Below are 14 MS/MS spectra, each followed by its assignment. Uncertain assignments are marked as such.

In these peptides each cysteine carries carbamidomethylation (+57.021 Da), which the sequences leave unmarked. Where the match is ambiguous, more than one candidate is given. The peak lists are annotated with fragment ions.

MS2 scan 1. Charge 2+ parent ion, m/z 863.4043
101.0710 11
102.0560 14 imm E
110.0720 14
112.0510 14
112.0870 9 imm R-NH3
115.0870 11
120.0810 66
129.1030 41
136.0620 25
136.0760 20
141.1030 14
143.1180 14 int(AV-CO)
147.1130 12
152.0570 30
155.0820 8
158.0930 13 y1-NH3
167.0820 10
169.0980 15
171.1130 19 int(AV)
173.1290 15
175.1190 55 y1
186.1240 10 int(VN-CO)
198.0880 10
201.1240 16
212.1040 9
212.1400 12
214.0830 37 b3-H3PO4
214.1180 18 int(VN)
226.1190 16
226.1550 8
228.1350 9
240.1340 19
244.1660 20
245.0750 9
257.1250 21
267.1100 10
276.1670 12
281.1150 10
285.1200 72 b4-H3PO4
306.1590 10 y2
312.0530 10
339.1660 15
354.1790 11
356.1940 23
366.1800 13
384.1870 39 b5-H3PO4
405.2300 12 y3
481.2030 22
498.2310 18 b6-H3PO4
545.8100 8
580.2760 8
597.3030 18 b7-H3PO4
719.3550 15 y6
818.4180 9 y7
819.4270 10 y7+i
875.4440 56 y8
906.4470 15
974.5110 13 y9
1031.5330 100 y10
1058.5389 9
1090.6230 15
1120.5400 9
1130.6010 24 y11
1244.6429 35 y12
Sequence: SGS[+79.9663]AVNVGVGVNAEVMR, probability 0.70 or S[+79.9663]GSAVNVGVGVNAEVMR, probability 0.30
Too few site-determining ions to place the modification firmly.

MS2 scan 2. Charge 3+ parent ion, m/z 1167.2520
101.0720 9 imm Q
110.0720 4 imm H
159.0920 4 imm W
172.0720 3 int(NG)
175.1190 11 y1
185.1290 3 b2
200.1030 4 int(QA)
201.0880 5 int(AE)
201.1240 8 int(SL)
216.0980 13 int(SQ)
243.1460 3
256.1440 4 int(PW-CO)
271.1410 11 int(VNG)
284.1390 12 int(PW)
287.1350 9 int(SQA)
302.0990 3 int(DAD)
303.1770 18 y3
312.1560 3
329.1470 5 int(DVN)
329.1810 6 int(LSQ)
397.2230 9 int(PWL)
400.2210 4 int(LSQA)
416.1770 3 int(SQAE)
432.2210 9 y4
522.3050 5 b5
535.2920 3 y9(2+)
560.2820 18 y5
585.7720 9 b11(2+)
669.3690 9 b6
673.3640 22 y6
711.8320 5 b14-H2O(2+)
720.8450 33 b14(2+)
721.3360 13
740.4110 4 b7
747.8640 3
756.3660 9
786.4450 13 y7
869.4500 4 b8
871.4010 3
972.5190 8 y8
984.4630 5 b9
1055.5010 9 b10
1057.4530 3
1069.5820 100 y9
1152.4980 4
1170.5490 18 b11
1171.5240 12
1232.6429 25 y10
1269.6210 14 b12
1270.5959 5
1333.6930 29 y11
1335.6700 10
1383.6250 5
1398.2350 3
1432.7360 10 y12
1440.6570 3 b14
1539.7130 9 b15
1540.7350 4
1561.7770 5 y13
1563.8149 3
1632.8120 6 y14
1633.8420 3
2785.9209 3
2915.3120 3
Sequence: LASLHFAEDADVNGVLSQAEVTYPWLLQEGAR, probability 0.99

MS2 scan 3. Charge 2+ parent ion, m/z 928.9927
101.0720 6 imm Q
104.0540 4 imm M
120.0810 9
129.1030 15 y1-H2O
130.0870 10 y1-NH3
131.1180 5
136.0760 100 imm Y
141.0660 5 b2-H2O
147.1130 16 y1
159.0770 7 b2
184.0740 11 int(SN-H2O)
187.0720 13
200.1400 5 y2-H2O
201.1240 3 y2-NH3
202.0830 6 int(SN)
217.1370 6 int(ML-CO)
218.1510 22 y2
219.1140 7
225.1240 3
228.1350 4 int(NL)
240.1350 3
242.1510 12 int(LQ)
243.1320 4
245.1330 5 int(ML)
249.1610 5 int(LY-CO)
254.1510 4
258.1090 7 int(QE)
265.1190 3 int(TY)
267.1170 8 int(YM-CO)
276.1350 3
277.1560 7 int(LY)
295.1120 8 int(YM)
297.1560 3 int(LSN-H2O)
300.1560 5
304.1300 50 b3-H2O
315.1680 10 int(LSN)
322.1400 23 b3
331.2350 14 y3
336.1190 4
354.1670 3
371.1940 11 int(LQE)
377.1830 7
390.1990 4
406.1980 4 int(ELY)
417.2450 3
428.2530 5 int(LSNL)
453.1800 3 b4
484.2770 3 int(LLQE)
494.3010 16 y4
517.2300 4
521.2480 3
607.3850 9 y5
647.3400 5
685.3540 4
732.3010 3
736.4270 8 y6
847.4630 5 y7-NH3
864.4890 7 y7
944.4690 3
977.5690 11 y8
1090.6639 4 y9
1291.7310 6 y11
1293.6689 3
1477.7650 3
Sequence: GTYMLSNLLQELYLAK, probability 0.99

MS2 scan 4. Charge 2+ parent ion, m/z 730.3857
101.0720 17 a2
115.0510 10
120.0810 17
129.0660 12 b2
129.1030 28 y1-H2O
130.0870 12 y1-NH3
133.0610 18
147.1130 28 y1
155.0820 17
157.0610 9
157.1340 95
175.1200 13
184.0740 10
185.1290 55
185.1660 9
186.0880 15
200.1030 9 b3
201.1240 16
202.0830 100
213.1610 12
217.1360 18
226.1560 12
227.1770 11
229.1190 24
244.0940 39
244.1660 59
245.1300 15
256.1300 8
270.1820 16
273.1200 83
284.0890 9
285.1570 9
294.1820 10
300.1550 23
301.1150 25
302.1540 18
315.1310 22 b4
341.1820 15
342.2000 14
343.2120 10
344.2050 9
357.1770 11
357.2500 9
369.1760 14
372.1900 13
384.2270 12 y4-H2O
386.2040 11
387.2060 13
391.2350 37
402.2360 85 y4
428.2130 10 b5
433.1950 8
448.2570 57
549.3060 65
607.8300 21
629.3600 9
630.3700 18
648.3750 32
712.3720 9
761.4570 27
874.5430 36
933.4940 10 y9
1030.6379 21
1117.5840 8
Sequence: AGADLVGMIMVPGTK, probability 0.90

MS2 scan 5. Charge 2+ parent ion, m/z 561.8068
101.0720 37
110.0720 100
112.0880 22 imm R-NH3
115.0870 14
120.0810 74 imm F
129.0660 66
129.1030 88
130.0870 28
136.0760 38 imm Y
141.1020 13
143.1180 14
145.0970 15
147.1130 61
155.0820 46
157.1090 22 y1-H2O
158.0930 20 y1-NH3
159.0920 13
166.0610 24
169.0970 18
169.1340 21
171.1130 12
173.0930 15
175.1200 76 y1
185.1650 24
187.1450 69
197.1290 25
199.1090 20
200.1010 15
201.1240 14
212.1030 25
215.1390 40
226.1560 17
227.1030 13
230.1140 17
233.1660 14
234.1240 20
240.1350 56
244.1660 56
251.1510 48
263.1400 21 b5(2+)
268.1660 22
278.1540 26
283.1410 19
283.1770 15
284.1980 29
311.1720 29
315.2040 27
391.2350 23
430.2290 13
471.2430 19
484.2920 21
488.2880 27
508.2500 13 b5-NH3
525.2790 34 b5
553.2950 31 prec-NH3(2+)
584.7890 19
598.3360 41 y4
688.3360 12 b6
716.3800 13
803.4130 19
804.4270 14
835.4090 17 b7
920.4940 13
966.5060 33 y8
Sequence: RPGVDYFLR, probability 0.99

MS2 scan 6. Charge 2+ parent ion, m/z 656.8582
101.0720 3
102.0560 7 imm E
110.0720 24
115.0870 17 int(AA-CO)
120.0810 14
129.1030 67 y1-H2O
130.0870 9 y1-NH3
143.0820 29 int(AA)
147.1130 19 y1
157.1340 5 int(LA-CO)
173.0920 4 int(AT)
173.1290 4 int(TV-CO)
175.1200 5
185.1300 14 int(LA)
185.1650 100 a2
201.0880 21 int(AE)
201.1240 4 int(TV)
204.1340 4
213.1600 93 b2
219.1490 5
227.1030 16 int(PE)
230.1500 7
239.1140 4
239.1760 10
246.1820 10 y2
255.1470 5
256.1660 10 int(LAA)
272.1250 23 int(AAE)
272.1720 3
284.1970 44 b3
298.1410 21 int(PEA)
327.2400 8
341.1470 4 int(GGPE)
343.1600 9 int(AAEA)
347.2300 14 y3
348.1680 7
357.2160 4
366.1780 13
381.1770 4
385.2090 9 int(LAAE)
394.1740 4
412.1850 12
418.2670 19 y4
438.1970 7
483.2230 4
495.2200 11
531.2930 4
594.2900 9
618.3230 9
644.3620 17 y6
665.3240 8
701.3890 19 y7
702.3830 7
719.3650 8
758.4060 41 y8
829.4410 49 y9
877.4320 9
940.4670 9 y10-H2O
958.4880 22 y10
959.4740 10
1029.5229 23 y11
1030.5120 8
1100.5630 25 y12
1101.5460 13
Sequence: VLAAEAGGPEATVK, probability 0.99

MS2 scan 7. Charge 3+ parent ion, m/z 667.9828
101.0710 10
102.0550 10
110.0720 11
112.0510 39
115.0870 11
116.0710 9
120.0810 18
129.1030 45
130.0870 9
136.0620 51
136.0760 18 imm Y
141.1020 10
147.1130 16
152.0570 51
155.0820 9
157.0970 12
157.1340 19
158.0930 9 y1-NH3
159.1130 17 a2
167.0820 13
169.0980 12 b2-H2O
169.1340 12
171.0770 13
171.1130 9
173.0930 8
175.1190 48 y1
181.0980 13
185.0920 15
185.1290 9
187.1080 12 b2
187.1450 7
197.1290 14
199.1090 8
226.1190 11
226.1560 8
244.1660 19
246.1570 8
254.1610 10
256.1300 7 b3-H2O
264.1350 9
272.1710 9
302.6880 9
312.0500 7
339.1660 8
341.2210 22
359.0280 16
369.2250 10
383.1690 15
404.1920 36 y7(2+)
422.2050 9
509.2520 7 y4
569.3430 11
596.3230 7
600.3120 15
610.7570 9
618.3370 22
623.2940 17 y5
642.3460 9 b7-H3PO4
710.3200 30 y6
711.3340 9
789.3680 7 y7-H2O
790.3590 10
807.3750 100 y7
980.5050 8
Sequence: VSSTALT[+79.9663]PTASVPSNNYGR, probability 0.45 or VSSTALTPTAS[+79.9663]VPSNNYGR, probability 0.15 or VSSTALTPT[+79.9663]ASVPSNNYGR, probability 0.10 or VSS[+79.9663]TALTPTASVPSNNYGR, probability 0.10
Too few site-determining ions to place the modification firmly.

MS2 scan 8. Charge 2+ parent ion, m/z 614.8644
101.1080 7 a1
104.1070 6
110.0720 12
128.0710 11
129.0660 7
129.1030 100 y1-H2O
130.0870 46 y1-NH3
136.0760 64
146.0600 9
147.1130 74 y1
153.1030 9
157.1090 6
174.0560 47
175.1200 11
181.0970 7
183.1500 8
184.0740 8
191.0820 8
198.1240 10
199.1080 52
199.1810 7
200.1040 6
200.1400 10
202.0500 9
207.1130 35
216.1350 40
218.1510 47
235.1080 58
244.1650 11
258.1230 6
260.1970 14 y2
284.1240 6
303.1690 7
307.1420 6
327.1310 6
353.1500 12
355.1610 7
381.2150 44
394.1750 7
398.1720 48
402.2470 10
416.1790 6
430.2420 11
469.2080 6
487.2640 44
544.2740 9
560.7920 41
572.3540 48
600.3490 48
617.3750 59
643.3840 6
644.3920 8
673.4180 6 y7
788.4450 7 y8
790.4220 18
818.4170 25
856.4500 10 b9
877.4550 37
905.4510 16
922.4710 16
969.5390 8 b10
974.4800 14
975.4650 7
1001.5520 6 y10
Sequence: KVNVDGTAAIIK, probability 0.90

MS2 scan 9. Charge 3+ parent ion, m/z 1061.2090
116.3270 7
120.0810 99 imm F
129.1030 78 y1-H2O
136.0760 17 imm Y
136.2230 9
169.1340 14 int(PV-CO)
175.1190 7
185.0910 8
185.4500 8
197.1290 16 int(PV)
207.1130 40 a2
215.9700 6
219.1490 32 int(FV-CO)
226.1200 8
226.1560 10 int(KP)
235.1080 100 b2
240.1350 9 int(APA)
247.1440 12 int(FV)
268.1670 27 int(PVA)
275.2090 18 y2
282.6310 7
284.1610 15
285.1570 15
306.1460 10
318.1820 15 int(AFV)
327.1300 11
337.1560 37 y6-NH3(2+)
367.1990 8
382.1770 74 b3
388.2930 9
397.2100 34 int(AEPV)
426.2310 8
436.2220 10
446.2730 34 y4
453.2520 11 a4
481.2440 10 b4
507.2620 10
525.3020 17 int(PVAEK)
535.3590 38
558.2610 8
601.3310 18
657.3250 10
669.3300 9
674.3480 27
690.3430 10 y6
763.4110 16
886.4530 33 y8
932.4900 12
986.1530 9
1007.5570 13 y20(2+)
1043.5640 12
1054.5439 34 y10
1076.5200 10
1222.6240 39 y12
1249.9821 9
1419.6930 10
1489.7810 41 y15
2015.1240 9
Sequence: YAFVATEGEAEPVAEKPVAPAPAPVEDGNKK, probability 0.90

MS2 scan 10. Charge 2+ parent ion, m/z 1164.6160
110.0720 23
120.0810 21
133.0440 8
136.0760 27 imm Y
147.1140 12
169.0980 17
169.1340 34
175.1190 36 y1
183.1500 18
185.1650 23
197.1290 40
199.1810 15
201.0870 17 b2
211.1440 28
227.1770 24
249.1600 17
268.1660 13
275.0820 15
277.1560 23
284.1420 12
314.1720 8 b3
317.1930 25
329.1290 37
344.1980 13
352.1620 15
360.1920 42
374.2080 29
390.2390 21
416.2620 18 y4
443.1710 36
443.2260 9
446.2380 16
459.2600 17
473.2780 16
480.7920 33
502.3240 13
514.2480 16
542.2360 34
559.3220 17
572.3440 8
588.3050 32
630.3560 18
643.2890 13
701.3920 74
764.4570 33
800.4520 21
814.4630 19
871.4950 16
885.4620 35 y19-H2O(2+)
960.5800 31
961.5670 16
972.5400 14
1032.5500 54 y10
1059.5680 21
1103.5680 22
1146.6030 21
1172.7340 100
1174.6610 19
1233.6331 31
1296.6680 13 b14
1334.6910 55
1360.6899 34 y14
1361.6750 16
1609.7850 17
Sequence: EALLNGVSALGEAAPAGYVEGALR, probability 0.85

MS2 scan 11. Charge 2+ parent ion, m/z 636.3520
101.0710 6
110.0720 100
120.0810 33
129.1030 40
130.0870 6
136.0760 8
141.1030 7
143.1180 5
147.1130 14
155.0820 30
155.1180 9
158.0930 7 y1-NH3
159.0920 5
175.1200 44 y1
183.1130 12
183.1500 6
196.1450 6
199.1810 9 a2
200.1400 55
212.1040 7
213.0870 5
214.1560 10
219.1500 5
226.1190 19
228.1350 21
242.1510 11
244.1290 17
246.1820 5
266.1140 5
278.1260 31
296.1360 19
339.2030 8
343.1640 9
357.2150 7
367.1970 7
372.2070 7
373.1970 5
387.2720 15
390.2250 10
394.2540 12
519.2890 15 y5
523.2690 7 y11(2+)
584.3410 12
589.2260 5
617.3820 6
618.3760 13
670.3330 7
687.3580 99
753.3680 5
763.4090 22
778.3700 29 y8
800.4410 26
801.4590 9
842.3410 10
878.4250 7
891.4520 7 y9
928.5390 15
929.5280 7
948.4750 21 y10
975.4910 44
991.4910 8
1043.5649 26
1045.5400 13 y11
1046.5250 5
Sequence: ILPGIGSDVSASR, probability 0.90
Probably mixed in: NIDKLPASWAR (2+, m/z 635.85): 228.1350 (b2) | 343.1640 (b3) | 584.3410 (b5) | 687.3580 (y6) | 800.4410 (y7) | 928.5390 (y8) | 1043.5649 (y9)

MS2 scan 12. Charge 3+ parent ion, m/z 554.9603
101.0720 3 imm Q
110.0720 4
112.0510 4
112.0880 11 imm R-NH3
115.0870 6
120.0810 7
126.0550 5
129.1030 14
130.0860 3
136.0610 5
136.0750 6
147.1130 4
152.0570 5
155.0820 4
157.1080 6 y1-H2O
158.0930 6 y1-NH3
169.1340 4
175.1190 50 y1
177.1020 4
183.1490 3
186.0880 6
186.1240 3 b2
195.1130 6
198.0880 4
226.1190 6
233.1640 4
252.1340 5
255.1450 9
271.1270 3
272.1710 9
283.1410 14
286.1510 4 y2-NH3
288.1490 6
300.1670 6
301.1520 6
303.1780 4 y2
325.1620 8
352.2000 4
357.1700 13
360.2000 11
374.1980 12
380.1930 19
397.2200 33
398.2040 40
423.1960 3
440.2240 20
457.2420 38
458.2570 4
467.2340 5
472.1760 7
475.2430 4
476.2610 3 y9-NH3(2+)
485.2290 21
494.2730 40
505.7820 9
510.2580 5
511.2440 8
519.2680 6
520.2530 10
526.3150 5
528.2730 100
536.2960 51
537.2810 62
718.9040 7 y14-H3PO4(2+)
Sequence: KGVS[+79.9663]SRPSSIAIPQR, probability 0.30 or KGVSS[+79.9663]RPSSIAIPQR, probability 0.20 or KGVSSRPSS[+79.9663]IAIPQR, probability 0.20 or KGVSSRPS[+79.9663]SIAIPQR, probability 0.20
Too few site-determining ions to place the modification firmly.

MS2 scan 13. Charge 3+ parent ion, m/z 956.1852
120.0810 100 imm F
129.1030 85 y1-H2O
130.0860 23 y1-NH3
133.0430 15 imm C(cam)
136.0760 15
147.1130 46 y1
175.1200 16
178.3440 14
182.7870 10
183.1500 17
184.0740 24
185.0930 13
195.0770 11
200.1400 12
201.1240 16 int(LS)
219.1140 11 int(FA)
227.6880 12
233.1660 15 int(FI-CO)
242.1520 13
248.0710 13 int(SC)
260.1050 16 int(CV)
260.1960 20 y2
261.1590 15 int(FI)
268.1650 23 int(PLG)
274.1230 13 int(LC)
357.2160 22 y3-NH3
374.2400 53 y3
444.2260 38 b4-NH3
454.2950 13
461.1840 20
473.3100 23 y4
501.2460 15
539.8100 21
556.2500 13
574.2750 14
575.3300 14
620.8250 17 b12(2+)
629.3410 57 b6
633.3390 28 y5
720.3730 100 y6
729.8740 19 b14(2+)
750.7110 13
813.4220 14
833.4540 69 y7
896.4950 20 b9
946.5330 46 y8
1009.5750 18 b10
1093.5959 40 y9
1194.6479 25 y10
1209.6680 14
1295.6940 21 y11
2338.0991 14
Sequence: KFANPAPLGLCAFALTTFILSCVNLK, probability 0.99

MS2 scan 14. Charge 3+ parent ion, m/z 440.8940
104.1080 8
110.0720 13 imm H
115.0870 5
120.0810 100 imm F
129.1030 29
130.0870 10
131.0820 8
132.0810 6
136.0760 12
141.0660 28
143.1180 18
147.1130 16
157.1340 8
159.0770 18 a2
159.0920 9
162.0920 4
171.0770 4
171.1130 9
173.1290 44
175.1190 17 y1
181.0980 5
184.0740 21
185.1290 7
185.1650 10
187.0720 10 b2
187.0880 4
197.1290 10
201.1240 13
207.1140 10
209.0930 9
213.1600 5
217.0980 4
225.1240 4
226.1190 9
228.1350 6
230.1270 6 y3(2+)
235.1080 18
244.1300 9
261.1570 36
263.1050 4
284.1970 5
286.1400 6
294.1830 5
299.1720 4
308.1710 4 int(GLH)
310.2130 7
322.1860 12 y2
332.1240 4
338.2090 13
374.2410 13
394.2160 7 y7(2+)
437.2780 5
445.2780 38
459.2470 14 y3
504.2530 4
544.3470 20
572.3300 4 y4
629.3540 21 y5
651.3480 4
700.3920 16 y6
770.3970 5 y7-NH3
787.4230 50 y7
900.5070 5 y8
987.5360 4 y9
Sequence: ADFSISAGLHFR, probability 0.99

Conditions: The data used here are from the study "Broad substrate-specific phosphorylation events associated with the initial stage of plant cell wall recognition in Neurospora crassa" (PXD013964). The sample was taken from Neurospora crassa. The protein sample was treated with trypsin for digestion. Instrument of acquisition: Q Exactive.